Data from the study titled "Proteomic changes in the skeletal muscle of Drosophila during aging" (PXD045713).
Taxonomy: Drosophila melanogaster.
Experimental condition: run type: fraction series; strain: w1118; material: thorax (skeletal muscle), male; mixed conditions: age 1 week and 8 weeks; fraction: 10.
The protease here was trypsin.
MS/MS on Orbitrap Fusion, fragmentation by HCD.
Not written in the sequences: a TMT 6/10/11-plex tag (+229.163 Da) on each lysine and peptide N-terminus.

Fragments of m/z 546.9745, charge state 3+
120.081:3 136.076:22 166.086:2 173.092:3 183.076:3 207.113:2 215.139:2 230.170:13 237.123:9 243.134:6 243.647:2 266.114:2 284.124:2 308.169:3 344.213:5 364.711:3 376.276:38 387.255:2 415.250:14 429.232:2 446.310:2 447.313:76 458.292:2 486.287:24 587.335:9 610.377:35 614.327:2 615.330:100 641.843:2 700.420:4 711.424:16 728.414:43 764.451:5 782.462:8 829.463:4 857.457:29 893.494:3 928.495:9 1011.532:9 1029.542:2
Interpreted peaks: 376.28 -> y1, 447.31 -> y2, 610.38 -> y3, 711.42 -> y4, 782.46 -> y5, 344.21 -> b1, 415.25 -> b2, 486.29 -> b3, 615.33 -> b4, 728.41 -> b5, 857.46 -> b6, 928.50 -> b7, 1029.54 -> b8, 764.45 -> y5-H2O, 893.49 -> y6-H2O, 1011.53 -> b8-H2O, 387.26 -> a2, 458.29 -> a3, 587.34 -> a4, 700.42 -> a5, 829.46 -> a6, 173.09 -> internal-AT, 215.14 -> internal-EL-CO, 243.13 -> internal-EL, 136.08 -> immonium Y, 230.17 -> whole tag
Ranking:
  NAAELEATYAK (very high)
Modified residues: only the fixed ones; Chemical formula: C67[13C]8H121N15[15N]2O23; Monoisotopic mass: 1637.9030 Da; Bonds covered: 10 of 10; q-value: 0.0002; Source protein: LD39232p2 (Dmel\CG43346, M9NEW0); Protein positions: 104-114; Order not fixed by the main ion series: none